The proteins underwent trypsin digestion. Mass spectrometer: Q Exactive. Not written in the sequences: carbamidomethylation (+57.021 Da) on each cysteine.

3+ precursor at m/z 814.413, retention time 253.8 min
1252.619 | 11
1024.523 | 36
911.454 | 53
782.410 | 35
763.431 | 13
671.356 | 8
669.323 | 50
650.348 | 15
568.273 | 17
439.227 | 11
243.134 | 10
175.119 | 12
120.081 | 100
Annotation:
120.081	immonium F
175.119	y1
243.134	int LE
439.227	y3
568.273	y4
650.348	b6
669.323	y5
763.431	b7
782.410	y6
911.454	y7
1024.523	y8
1252.619	b12-H2O
Best candidate: IPDNPIIFASDSFLELTEYTR
Chance of being right: 90%
Mods: none; Bonds covered: 9 of 20; Measured neutral mass: 2440.217 Da; Order not shown by the fragments: I1-I6, F8-F13, Y19-T20